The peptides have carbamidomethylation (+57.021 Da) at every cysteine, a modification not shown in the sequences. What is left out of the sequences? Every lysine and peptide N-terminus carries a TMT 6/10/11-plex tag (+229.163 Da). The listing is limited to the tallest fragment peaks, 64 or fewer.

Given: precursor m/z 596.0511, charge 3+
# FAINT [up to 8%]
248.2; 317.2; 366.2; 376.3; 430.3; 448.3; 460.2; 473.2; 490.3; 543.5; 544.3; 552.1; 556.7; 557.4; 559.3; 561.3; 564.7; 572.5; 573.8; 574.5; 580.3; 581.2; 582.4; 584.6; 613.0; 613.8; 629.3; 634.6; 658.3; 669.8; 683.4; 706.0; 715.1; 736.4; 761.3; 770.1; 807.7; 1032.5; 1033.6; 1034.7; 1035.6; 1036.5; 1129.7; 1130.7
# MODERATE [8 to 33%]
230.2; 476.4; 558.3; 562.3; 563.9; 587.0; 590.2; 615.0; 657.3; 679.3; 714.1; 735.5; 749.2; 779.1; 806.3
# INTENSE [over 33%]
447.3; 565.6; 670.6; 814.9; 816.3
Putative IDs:
  SLQVPLKDAK, secure
Molecular formula: C73[13C]12H147N16[15N]3O21
Calculated mass: 1785.1333 Da
Mass error: -1.0 ppm
Explained intensity: 38%
Bond coverage: 7 of 9
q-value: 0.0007
Cleavage: one end was not made by the enzyme
Peak identities:
mz,ion
317.2,b1
376.3,y1
447.3,y2
448.3,y2 M+1
558.3,b3
559.3,b3 M+1
562.3,y3
565.6,y6++
590.2,p-H2O+++
613.0,b7++
615.0,y7++
657.3,b4
658.3,b4 M+1
670.6,b8++
679.3,y8++
706.0,b9++
735.5,y9++
1129.7,y6
1130.7,y6 M+1

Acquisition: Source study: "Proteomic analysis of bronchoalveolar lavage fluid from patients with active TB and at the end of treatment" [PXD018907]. Organism of origin: Homo sapiens. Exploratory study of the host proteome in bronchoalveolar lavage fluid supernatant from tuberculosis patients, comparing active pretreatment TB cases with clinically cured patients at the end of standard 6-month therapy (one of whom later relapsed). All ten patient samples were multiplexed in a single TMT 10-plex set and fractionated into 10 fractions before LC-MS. Sample conditions: material: bronchoalveolar lavage fluid supernatant; mixed groups: active TB pretreatment and end of treatment in one TMT set; extract: albumin and IgG depleted, C18 StageTip fractionated peptides; fraction: fraction 8. The protease here was trypsin. The spectra come from Orbitrap Fusion Lumos, and fragmentation was by CID. MS2 resolution: low (0.5 m/z tolerance).